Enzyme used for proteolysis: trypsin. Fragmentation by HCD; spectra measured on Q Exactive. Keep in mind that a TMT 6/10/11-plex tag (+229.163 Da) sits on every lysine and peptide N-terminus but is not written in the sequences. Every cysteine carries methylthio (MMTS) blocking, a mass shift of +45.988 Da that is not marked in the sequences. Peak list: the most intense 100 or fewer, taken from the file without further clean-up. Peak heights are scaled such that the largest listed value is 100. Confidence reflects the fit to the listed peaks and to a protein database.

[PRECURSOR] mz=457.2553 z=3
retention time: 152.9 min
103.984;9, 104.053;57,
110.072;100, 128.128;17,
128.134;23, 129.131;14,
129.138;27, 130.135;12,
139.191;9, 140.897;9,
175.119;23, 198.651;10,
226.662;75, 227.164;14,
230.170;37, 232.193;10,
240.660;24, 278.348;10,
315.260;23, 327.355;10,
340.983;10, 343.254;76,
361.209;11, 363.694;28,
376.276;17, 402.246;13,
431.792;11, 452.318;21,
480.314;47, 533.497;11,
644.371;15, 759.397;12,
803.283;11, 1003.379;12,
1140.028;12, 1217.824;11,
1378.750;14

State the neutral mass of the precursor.
1368.744 Da, found by subtracting 1.00728 from the m/z and multiplying the difference by 3.

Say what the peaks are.
* 175.119 = y1
* 402.246 = y3
* 644.371 = y5
* 759.397 = y6
* 343.254 = b1
* 480.314 = b2
* 240.660 = b2(2+)
* 363.694 = b4(2+)
* 315.260 = a1
* 452.318 = a2
* 104.053 = imm. M
* 110.072 = imm. H
* 230.170 = whole tag
* 128.128 = reporter ion
* 128.134 = reporter ion
* 129.131 = reporter ion
* 129.138 = reporter ion
* 130.135 = reporter ion

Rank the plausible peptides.
LHMDIENLR [99%]

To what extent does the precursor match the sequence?
With a calculated m/z of 457.2535, the error comes to +3.9 ppm.

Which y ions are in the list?
y1, y3, y5 and y6.

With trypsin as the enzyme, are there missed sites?
Missed cleavages: none.

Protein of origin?
Sarcolemmal membrane-associated protein (SLMAP, Q28623), residues 497 to 505.